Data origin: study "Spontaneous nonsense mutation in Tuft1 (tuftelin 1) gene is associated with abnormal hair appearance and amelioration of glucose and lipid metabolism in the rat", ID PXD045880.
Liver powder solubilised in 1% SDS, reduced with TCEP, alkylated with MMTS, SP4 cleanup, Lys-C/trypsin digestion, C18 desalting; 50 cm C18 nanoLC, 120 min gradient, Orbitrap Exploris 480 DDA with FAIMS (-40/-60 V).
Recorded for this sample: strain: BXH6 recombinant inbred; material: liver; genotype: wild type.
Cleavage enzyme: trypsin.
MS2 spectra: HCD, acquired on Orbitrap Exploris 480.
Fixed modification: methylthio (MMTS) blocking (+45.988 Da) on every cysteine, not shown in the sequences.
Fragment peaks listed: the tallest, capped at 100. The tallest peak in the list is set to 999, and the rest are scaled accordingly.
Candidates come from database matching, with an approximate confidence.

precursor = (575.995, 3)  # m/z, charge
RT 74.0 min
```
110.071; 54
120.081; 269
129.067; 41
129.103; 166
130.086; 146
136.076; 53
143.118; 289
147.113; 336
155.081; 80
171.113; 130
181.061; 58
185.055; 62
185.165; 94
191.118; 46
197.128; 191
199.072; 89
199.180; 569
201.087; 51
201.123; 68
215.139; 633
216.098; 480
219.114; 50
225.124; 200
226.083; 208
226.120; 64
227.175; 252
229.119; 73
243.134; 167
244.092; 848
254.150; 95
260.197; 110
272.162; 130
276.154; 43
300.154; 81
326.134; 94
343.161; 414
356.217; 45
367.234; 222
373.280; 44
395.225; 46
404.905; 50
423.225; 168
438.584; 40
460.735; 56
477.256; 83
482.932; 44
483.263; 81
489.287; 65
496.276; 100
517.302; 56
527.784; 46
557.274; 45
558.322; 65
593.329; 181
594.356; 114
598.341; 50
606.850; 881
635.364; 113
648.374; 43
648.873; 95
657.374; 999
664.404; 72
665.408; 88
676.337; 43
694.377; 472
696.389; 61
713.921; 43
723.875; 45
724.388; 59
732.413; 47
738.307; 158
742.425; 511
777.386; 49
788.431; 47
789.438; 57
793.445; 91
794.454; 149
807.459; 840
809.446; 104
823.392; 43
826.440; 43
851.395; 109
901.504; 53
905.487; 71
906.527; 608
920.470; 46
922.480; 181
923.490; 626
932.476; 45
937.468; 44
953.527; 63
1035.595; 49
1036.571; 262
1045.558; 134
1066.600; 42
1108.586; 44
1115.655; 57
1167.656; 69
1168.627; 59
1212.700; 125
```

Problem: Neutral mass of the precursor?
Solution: Neutral mass = 3 × (m/z − 1.00728) = 1724.963 Da.

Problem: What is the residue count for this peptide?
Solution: It contains 15 residues.

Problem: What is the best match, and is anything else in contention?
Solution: ELGITPTIIRDEQLK
Conf.: 99%

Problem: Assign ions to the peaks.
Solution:
y11^2 657.37
y10^2 606.85
b8-H2O 807.46
a2 215.14
y13^2 742.43
b7-H2O 694.38
y1 147.11
b2-H2O 225.12
b6-H2O 593.33
b2 243.13
y1-H2O 129.10
y1-NH3 130.09
a3 272.16
y10 1212.70
y2 260.20
b5-H2O 496.28
y11-NH3^2 648.87
b3 300.15
y9^2 558.32
y9 1115.66
y4 517.30
y7 901.50
y10-NH3^2 598.34
y6 788.43
b4-H2O 395.23
y11-H2O^2 648.37
y12^2 713.92
Looks chimeric with: ILEEAGYLIK/2 at m/z 574.83, with b2 227.18, b3 356.22, y3 373.28, y6 664.40, y7 793.45